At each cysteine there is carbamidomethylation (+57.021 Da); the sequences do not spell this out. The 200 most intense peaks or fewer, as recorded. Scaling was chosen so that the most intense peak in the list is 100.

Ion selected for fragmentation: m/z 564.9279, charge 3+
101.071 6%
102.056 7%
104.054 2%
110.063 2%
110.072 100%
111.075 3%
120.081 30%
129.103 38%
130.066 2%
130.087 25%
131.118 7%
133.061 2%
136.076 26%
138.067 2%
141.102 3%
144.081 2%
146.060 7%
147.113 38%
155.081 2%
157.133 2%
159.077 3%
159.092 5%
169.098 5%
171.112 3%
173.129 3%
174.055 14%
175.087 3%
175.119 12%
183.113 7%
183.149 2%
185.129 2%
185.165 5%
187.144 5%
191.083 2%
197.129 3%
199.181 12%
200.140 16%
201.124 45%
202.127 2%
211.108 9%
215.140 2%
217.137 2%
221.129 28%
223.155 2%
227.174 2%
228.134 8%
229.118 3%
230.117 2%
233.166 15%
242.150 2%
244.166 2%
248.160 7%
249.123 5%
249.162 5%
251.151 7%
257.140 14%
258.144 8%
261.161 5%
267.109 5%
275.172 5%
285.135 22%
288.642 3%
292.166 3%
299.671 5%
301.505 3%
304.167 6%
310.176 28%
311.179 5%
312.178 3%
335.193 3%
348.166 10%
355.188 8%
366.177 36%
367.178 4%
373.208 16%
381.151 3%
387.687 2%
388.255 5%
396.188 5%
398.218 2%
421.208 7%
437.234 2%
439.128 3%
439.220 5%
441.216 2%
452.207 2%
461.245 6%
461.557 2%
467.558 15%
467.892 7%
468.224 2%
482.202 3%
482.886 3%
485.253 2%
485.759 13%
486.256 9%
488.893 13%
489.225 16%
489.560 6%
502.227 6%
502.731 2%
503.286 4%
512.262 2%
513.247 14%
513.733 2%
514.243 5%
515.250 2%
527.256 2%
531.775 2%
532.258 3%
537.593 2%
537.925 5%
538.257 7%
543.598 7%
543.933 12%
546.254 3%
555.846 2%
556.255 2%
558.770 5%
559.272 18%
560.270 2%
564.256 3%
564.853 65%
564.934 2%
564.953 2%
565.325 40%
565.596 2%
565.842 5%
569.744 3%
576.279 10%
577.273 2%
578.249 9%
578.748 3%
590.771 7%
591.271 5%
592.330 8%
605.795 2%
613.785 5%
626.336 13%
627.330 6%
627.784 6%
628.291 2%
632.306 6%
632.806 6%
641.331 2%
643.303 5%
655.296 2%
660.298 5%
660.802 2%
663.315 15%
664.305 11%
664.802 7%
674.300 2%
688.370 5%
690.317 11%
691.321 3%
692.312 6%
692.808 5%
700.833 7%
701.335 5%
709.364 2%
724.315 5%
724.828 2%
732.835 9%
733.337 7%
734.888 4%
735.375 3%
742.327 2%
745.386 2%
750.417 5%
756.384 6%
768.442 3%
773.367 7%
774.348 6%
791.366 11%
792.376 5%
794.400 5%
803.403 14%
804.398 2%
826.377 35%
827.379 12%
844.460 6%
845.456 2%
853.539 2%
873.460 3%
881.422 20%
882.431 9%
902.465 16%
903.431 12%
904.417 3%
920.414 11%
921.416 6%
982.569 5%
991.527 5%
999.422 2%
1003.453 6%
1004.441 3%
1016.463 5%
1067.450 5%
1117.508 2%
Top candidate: DLHFLM[Oxidation]ETNHEYK
Estimated probability: 0.99
Also possible: n/a
Share of listed intensity explained: 50% | Bond coverage: 11 of 12 | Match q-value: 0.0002 | From protein: Sorting nexin (SNX9, A0A8V0XPM1) | Organism: Gallus gallus
What each peak is: E immonium 102.056, M immonium 104.054, H immonium 110.072, H immonium isotope 111.075, F immonium 120.081, y(1)-H2O 129.103, y(1)-NH3 130.087, Y immonium 136.076, y(1) 147.113, a(2) 201.124, a(2) isotope 202.127, b(2)-H2O 211.108, LH-CO internal 223.155, b(2) 229.118, FL-CO internal 233.166, LH internal 251.151, HF-CO internal 257.140, FL internal 261.161, HE internal 267.109, HF internal 285.135, y(4)^2+ 288.642, y(2)-H2O 292.166, y(2) 310.176, y(2) isotope 311.179, b(3)-H2O 348.166, b(3) 366.177, b(3) isotope 367.178, NHE internal 381.151, y(6)^2+ 396.188, LHF internal 398.218, y(3)-H2O 421.208, y(3) 439.220, ETNH internal 482.202, a(4) 485.253, y(11)^3+ 488.893, y(11)^3+ isotope 489.225, y(11)^3+ 2nd isotope 489.560, b(8)^2+ 502.227, b(8)^2+ isotope 502.731, b(4) 513.247, parent-CH4SO^3+ 543.598, parent-CH4SO^3+ isotope 543.933, y(9)-CH4SO^2+ 558.770, y(4) 576.279, y(9)^2+ 590.771, y(9)^2+ isotope 591.271, b(5) 626.336, b(10)^2+ 627.784, b(10)^2+ isotope 628.291, y(10)-CH4SO^2+ 632.306, y(10)-CH4SO^2+ isotope 632.806, y(10)-H2O^2+ 655.296, y(10)^2+ 664.305, y(10)^2+ isotope 664.802, y(5) 690.317, y(5) isotope 691.321, b(11)^2+ 692.312, b(11)^2+ isotope 692.808, y(11)-CH4SO^2+ 700.833, y(11)-CH4SO^2+ isotope 701.335, b(6)-CH4SO 709.364, y(11)-NH3^2+ 724.315, y(11)^2+ 732.835, y(11)^2+ isotope 733.337, b(6) 773.367, y(6)-NH3 774.348, y(6) 791.366, y(6) isotope 792.376, y(7) 920.414, y(7) isotope 921.416, b(8) 1003.453, y(8) 1067.450, b(9) 1117.508

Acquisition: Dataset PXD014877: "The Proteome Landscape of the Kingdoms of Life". The sample: organism: Gallus gallus; fraction: high-pH fraction 7. Protein cleavage by trypsin. Peptides were fragmented with HCD and the spectra were recorded on Q Exactive.